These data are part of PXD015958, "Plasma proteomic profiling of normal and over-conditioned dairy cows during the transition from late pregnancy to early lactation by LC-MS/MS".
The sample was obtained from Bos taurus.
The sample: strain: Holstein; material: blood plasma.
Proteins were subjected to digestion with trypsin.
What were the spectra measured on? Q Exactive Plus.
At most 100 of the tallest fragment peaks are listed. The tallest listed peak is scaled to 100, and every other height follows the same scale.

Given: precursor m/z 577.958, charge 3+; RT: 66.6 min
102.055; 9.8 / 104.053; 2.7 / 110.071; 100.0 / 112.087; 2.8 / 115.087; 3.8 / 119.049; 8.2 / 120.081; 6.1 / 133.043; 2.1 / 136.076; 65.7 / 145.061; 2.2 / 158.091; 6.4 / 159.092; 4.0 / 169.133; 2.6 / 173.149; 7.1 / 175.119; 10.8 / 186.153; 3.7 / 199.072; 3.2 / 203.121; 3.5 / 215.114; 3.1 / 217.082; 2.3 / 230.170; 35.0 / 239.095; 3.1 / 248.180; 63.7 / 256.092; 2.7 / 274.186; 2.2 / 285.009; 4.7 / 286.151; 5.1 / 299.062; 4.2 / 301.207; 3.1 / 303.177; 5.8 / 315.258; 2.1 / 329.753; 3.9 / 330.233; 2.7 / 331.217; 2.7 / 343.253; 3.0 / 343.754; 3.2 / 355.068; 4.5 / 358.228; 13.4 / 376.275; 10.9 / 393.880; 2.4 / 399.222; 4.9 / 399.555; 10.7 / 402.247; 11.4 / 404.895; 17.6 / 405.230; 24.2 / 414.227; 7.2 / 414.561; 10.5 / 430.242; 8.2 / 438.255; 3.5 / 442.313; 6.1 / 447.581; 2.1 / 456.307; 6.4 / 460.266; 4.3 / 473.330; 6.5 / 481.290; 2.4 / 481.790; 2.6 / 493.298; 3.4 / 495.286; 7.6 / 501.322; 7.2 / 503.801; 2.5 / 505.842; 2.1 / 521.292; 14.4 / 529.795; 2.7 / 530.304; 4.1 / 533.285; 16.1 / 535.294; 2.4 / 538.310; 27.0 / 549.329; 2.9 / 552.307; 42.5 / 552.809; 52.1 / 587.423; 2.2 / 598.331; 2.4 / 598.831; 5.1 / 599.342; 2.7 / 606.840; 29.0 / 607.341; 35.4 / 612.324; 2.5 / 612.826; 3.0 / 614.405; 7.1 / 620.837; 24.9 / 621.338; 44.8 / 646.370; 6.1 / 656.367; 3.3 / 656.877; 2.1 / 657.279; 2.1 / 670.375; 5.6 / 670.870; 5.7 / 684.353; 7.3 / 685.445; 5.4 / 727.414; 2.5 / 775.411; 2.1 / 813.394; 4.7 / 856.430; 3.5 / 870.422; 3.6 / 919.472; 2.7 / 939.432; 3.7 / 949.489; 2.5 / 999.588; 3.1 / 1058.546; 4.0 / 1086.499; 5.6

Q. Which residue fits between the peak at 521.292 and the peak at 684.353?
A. For a gap of 163.061, the match is tyrosine (Y), with residue mass 163.063.

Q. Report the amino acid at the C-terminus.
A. The residue is arginine (R).

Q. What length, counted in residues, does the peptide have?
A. Length: 13 residues.

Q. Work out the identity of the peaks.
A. 175.119 y1 | 303.177 y3 | 402.247 y4 | 533.285 y5 | 646.370 y6 | 775.411 y7 | 919.472 y9 | 358.228 b1 | 521.292 b2 | 684.353 b3 | 813.394 b4 | 870.422 b5 | 1086.499 b7 | 158.091 y1-NH3 | 215.114 y2-NH3 | 286.151 y3-NH3 | 939.432 b6-H2O | 330.233 a1 | 493.298 a2 | 656.367 a3 | 102.055 imm E | 104.053 imm M | 112.087 imm R-NH3 | 136.076 imm Y | 230.170 tag ion

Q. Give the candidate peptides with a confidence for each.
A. [+229.1629]-QYYEGSEIMVAGR
Estimated confidence: 99%

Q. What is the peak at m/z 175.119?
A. Ion: y1. m/z: 175.119. Corresponds to the last residue (R), charge 1+.

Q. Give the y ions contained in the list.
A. y1, y3, y4, y5, y6, y7 and y9.

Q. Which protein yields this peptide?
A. Inter-alpha-trypsin inhibitor heavy chain H1 (ITIH1, Q0VCM5), residues 497 to 509.

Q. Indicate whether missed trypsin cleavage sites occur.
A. None.